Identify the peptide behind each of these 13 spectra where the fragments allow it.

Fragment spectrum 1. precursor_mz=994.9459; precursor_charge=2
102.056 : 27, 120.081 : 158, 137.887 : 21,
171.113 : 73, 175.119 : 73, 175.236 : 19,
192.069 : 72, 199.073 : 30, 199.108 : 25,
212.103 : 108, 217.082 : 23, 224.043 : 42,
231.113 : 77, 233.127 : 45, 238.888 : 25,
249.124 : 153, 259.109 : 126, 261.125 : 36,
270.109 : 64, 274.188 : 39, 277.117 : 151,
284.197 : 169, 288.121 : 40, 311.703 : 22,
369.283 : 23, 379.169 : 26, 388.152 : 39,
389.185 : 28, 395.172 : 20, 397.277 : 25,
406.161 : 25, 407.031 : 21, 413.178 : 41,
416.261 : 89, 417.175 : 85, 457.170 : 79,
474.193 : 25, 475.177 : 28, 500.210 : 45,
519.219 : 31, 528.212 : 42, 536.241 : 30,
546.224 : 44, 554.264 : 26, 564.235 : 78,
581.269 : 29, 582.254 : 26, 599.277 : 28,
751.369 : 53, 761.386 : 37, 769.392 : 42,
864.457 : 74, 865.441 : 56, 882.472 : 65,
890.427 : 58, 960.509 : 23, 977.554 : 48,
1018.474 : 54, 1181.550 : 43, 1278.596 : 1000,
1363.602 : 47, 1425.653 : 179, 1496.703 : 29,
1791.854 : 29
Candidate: EFESAFPYQETEDQLR
Confidence: 99%
Close rivals: none in contention
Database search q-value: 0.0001
From protein: Transcription-repair-coupling factor (mfd, P37474)
Taxon: Bacillus subtilis
Fragment annotation:
* 102.06 = a1
* 120.08 = imm. F
* 175.12 = y1
* 199.07 = int. ES-H2O
* 217.08 = int. ES
* 233.13 = int. PY-CO
* 249.12 = a2
* 259.11 = b2-H2O
* 261.13 = int. PY
* 270.11 = int. ESA-H2O
* 277.12 = b2
* 288.12 = int. ESA
* 388.15 = b3-H2O
* 389.19 = int. PYQ
* 406.16 = b3
* 416.26 = y3
* 475.18 = b4-H2O
* 546.22 = b5-H2O
* 564.24 = b5
* 761.39 = y6
* 890.43 = y7
* 1018.47 = y8
* 1181.55 = y9
* 1278.60 = y10
* 1425.65 = y11
* 1496.70 = y12

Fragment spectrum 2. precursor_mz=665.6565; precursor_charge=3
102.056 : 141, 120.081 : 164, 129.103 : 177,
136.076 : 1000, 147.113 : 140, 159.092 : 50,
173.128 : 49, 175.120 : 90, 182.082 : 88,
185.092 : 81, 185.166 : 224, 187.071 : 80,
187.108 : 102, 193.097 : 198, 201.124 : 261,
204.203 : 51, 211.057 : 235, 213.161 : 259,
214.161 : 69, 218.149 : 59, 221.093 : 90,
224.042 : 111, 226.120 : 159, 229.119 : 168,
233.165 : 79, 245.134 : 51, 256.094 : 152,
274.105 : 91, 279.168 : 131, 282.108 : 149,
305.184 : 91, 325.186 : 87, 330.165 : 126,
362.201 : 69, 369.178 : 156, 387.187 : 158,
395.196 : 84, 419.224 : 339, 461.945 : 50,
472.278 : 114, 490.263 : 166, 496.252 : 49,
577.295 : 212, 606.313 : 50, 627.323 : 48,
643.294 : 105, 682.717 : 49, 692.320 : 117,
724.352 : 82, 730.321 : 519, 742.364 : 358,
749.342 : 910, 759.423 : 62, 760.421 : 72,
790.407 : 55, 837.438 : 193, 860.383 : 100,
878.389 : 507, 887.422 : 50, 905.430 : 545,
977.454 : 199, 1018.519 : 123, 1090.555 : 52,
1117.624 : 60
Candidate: DPSISELYIVEGDSAGGSAK
Confidence: 99%
Close rivals: none in contention
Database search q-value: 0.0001
From protein: DNA gyrase subunit B (gyrB, P05652)
Taxon: Bacillus subtilis
Fragment annotation:
* 102.06 = imm. E
* 129.10 = y1-H2O
* 136.08 = imm. Y
* 147.11 = y1
* 185.09 = a2
* 185.17 = int. IV-CO
* 187.07 = int. EG
* 201.12 = y2-NH3
* 213.16 = int. IV
* 218.15 = y2
* 229.12 = int. VE
* 256.09 = int. DSA-H2O
* 274.11 = int. DSA
* 282.11 = b3-H2O
* 305.18 = y3
* 330.17 = int. ISE
* 362.20 = y4
* 395.20 = b4-H2O
* 419.22 = y5
* 490.26 = y6
* 577.30 = y7
* 692.32 = y8
* 724.35 = b7-H2O
* 742.36 = b7
* 749.34 = y9
* 860.38 = y10-H2O
* 878.39 = y10
* 887.42 = b8-H2O
* 905.43 = b8
* 977.45 = y11
* 1018.52 = b9
* 1090.56 = y12

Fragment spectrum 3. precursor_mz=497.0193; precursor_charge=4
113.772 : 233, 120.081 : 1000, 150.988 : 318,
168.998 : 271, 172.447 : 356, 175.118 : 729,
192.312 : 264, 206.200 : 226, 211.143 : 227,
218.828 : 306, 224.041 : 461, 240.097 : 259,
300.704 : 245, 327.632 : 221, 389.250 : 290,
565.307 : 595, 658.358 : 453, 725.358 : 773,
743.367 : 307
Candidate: EQLRTDLPAFRPGDTLR
Confidence: 90%
Close rivals: none in contention
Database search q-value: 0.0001
From protein: Large ribosomal subunit protein bL19 (rplS, O31742)
Taxon: Bacillus subtilis
Fragment annotation:
* 120.08 = imm. F
* 175.12 = y1
* 211.14 = int. LP
* 240.10 = b2-H2O
* 389.25 = y3
* 565.31 = y10++
* 658.36 = y6
* 725.36 = b6-H2O
* 743.37 = b6

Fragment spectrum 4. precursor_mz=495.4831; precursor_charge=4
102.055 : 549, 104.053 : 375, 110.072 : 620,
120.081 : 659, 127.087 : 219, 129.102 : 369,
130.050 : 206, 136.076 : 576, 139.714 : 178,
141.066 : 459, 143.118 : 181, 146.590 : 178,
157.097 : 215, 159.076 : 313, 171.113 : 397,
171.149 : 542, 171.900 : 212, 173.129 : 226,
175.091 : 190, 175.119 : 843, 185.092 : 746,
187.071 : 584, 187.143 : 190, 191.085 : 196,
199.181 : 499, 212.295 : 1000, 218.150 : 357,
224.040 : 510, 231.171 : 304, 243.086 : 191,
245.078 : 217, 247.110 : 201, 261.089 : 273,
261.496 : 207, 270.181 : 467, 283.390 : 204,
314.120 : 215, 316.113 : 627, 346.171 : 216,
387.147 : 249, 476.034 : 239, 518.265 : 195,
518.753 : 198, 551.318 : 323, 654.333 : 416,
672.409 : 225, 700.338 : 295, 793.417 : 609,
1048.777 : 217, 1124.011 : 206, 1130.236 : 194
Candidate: ADEAMEPSLPFHENVHR
Confidence: 90%
Close rivals: none in contention
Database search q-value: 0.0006
From protein: Uncharacterized HTH-type transcriptional regulator YhgD (yhgD, P32398)
Taxon: Bacillus subtilis
Fragment annotation:
* 102.06 = imm. E
* 104.05 = imm. M
* 110.07 = imm. H
* 120.08 = imm. F
* 159.08 = a2
* 175.12 = y1
* 187.07 = b2
* 316.11 = b3
* 387.15 = b4
* 518.27 = y8++
* 654.33 = y5

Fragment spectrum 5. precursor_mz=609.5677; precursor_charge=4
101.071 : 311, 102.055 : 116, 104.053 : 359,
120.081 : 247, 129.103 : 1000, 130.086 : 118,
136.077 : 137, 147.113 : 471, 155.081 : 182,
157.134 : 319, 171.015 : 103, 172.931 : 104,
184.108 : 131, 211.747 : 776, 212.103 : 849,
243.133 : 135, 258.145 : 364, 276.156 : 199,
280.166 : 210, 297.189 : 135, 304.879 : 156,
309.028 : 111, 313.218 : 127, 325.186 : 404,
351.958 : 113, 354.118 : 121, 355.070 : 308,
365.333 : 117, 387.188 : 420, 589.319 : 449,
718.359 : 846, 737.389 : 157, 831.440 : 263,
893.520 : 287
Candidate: ALKLDGIEHPDVQGMIEAIEEK
Confidence: 90%
Close rivals: none in contention
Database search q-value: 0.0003
From protein: 4-diphosphocytidyl-2-C-methyl-D-erythritol kinase (ispE, P37550)
Taxon: Bacillus subtilis
Fragment annotation:
* 101.07 = imm. Q
* 102.06 = imm. E
* 104.05 = imm. M
* 129.10 = y1-H2O
* 130.09 = y1-NH3
* 147.11 = y1
* 157.13 = a2
* 243.13 = int. IE
* 258.15 = y2-H2O
* 276.16 = y2
* 313.22 = b3
* 387.19 = y3-H2O
* 589.32 = y5
* 718.36 = y6
* 737.39 = b14++
* 831.44 = y7

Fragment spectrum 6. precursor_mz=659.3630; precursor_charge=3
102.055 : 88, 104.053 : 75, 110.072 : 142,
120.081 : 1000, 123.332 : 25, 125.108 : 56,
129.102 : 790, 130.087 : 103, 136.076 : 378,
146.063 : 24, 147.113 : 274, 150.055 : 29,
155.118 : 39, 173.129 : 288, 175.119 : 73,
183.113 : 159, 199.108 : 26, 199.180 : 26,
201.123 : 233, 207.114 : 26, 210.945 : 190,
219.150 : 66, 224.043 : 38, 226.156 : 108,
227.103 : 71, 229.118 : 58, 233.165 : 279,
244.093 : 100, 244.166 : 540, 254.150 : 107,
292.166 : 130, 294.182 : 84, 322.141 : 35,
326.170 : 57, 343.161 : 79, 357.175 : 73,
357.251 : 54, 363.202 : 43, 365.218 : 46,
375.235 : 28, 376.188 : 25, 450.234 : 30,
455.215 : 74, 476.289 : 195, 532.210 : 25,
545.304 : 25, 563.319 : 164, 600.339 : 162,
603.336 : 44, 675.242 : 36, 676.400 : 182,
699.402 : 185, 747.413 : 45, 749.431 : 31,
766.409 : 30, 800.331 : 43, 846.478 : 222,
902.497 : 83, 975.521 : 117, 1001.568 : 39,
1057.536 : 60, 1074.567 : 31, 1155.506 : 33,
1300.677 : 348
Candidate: LSAYKIPEVEFVNELPK
Confidence: 99%
Close rivals: none in contention
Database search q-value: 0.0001
From protein: Putative acyl--CoA ligase YdaB (ydaB, P96575)
Taxon: Bacillus subtilis
Fragment annotation:
* 102.06 = imm. E
* 120.08 = imm. F
* 129.10 = y1-H2O
* 130.09 = y1-NH3
* 136.08 = imm. Y
* 147.11 = y1
* 173.13 = a2
* 183.11 = b2-H2O
* 199.11 = int. PE-CO
* 201.12 = b2
* 226.16 = y2-H2O
* 227.10 = int. PE
* 229.12 = int. EV
* 244.09 = int. NE
* 244.17 = y2
* 254.15 = b3-H2O
* 292.17 = int. YK
* 322.14 = int. SAY
* 326.17 = int. PEV
* 343.16 = int. VNE
* 357.18 = int. NEL
* 357.25 = y3
* 363.20 = int. AYK
* 376.19 = int. VEF
* 450.23 = int. SAYK
* 455.22 = int. PEVE
* 476.29 = int. AYKI
* 545.30 = b5-H2O
* 563.32 = b5
* 600.34 = y5
* 676.40 = b6
* 699.40 = y6
* 846.48 = y7
* 902.50 = b8
* 975.52 = y8
* 1001.57 = b9
* 1300.68 = y11

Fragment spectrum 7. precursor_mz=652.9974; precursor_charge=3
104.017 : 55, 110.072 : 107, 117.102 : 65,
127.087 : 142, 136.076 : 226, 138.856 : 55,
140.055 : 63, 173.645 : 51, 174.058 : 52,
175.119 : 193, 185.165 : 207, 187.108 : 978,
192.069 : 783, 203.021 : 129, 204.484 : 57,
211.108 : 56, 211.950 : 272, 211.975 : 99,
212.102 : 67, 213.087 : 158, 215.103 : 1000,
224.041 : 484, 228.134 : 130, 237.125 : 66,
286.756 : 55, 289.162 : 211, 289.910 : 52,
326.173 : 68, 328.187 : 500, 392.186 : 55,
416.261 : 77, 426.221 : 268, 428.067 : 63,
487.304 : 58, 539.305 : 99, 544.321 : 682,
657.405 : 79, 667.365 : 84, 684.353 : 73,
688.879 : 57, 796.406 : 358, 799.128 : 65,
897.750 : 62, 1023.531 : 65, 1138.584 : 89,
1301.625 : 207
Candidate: DVLVQTYDNIEQLHNR
Confidence: 99%
Close rivals: none in contention
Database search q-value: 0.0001
From protein: Replicative DNA helicase DnaC (dnaC, P37469)
Taxon: Bacillus subtilis
Fragment annotation:
* 110.07 = imm. H
* 136.08 = imm. Y
* 175.12 = y1
* 187.11 = a2
* 215.10 = b2
* 228.13 = int. VQ
* 289.16 = y2
* 328.19 = b3
* 426.22 = y3
* 539.31 = y4
* 667.37 = y5
* 796.41 = y6
* 1023.53 = y8
* 1301.63 = y10

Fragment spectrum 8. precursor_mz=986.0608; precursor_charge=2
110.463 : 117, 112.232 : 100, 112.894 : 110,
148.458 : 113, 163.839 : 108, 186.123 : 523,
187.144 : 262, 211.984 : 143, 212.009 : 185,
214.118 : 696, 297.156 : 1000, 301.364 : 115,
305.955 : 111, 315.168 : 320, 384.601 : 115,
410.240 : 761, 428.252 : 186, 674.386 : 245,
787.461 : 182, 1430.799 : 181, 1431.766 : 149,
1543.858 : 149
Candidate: NVTILTNSLDIINAASALK
Confidence: 90%
Close rivals: none in contention
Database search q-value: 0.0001
From protein: HTH-type transcriptional regulator IolR (iolR, P46337)
Taxon: Bacillus subtilis
Fragment annotation:
* 186.12 = a2
* 214.12 = b2
* 297.16 = b3-H2O
* 315.17 = b3
* 410.24 = b4-H2O
* 428.25 = b4
* 674.39 = y7
* 787.46 = y8
* 1430.80 = y14
* 1543.86 = y15

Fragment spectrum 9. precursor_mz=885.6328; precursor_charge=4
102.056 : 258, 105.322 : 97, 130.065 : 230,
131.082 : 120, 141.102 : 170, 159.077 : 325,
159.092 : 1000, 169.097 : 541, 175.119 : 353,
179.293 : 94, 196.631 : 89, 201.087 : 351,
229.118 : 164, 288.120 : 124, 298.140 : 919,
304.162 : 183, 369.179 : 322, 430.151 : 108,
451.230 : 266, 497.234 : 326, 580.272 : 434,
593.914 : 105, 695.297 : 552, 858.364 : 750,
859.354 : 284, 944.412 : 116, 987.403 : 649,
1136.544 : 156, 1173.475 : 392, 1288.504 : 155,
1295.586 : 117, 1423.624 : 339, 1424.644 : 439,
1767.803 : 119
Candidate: LDVNGAHAESAASAEPAEAQSSASDWEYDEFER
Confidence: 90%
Close rivals: none in contention
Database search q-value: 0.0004
From protein: Chemotaxis protein CheA (cheA, P29072)
Taxon: Bacillus subtilis
Fragment annotation:
* 102.06 = imm. E
* 131.08 = int. SA-CO
* 141.10 = int. PA-CO
* 159.08 = int. SA
* 159.09 = imm. W
* 169.10 = int. PA
* 175.12 = y1
* 201.09 = int. AE
* 229.12 = b2
* 288.12 = int. AES
* 298.14 = int. AEP
* 304.16 = y2
* 369.18 = int. AEPA
* 451.23 = y3
* 497.23 = int. PAEAQ
* 580.27 = y4
* 695.30 = y5
* 858.36 = y6
* 987.40 = y7
* 1136.54 = b12
* 1173.48 = y8
* 1288.50 = y9
* 1423.62 = b15

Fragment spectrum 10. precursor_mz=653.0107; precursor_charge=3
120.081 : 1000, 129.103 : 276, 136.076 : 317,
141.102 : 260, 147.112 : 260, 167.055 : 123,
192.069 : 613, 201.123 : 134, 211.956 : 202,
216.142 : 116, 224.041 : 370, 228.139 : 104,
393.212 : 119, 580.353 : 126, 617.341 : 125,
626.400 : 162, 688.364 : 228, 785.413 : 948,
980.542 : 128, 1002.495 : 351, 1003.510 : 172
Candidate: YGLIHDVFGVAPADQNIK
Confidence: 60%
Close rivals: something unlisted (40%)
Fragment annotation:
* 120.08 = imm. F
* 129.10 = y1-H2O
* 136.08 = imm. Y
* 147.11 = y1
* 393.21 = y7++
* 688.36 = y6
* 785.41 = y7
* 1002.50 = b9

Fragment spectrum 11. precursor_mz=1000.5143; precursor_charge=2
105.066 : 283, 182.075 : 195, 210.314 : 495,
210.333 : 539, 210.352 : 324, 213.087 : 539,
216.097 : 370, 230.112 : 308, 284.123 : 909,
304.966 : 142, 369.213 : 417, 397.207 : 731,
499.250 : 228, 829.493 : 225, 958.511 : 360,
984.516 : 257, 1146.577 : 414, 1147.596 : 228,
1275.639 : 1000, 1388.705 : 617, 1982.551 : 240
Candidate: SQPDALIESDDAAVTQVIK
Confidence: 60%
Close rivals: something unlisted (40%)
Fragment annotation:
* 216.10 = b2
* 284.12 = int. PDA
* 397.21 = int. PDAL
* 1275.64 = y12
* 1388.71 = y13

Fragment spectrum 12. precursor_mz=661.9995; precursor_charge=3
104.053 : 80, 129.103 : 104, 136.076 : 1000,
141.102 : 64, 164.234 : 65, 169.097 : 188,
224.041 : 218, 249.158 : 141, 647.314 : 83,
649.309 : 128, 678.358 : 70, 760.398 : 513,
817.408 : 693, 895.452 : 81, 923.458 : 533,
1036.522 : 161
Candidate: RFDDLLYLMPAAQTSDK
Confidence: 90%
Close rivals: none in contention
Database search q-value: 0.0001
From protein: Septum site-determining protein MinD (minD, Q01464)
Taxon: Bacillus subtilis
Fragment annotation:
* 104.05 = imm. M
* 129.10 = y1-H2O
* 136.08 = imm. Y
* 141.10 = int. PA-CO
* 169.10 = int. PA
* 647.31 = b5
* 649.31 = y6
* 760.40 = b6
* 817.41 = y8
* 923.46 = b7

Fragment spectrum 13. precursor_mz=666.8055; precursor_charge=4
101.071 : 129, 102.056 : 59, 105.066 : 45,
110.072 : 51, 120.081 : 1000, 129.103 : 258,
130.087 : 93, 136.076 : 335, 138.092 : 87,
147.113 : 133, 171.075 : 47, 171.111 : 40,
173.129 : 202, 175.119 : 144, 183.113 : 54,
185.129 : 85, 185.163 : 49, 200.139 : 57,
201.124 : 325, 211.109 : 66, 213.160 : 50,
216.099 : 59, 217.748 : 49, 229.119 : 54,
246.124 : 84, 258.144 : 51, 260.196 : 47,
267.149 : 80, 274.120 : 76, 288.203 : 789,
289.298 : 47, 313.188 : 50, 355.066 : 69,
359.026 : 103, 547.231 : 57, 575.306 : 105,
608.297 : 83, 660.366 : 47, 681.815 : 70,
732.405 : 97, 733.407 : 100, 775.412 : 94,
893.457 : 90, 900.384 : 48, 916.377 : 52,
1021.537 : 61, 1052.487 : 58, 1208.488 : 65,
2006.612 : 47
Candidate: FFDHVGPADTSQFYDNYKEDIR
Confidence: 90%
Close rivals: none in contention
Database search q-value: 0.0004
From protein: 6-phospho-beta-glucosidase GmuD (gmuD, O05508)
Taxon: Bacillus subtilis
Fragment annotation:
* 101.07 = imm. Q
* 102.06 = imm. E
* 110.07 = imm. H
* 120.08 = imm. F
* 136.08 = imm. Y
* 175.12 = y1
* 201.12 = int. DI-CO
* 216.10 = int. SQ
* 229.12 = int. DI
* 258.14 = int. KE
* 267.15 = a2
* 274.12 = b4++
* 288.20 = y2
* 547.23 = b4
* 608.30 = y9++
* 660.37 = y5
* 681.82 = y10++
* 1052.49 = y8

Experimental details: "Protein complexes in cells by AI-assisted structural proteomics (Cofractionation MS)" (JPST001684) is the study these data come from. Origin (species): Bacillus subtilis subsp. subtilis str. 168. Protein cleavage by trypsin. Mass spectrometer used: Q Exactive.